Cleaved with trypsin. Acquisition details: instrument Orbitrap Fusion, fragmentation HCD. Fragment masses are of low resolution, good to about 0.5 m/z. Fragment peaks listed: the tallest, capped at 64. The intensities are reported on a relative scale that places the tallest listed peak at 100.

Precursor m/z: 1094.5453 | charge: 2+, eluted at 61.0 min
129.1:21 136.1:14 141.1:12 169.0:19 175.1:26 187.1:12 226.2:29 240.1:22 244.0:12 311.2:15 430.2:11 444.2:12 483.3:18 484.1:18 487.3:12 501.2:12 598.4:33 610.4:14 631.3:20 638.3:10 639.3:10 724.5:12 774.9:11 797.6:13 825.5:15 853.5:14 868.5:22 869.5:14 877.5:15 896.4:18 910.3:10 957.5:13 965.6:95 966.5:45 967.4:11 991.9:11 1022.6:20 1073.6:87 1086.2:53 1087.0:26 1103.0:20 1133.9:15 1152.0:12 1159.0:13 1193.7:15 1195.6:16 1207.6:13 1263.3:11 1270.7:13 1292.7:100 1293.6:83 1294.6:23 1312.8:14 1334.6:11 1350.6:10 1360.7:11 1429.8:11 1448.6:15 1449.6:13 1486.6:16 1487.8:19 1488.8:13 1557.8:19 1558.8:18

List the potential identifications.
[Carbamyl]-TNPQFAGHPFGTTVTAETLR, 0.85

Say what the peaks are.
175.1,y(1)
484.1,b(4)
501.2,y(4)-NH3
598.4,y(11)^2+
631.3,b(5)
868.5,a(8)
896.4,b(8)
965.6,y(18)^2+
1022.6,y(19)^2+
1195.6,y(11)
1292.7,y(12)
1293.6,y(12) 13C
1429.8,y(13)
1486.6,y(14)
1557.8,y(15)
1558.8,y(15) 13C